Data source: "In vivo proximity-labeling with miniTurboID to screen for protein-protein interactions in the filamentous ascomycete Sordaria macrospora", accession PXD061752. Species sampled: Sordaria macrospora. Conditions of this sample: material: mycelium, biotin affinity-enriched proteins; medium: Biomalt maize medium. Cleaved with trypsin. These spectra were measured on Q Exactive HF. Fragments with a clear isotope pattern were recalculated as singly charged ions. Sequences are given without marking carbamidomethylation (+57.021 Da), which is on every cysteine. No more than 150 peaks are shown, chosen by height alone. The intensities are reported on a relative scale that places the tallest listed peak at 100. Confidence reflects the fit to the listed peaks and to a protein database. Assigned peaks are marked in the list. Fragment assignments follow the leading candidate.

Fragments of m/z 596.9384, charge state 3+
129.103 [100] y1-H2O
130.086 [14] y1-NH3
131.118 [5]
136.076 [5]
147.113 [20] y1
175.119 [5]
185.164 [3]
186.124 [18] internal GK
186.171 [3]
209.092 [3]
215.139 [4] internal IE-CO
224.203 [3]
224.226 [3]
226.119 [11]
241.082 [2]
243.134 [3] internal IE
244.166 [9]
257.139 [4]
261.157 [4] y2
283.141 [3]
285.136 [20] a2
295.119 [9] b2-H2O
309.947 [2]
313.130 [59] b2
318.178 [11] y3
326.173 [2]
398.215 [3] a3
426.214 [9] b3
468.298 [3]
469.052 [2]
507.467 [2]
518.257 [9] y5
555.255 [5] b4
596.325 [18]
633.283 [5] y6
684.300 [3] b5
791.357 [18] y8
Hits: {"[+27.9949]-FHIEEEGKGTDAEGNK": "90%"}
Modifications: formylation on the N-terminus
Elemental formula: C75H113N21O30
Error: -1.6 ppm
Intensity explained: 78%
Bond coverage: 10 of 15
Protein: Phosphoglycerate kinase (SMACR_03048, A0A8S8ZW14)
Precursor neutral mass: 1787.793 Da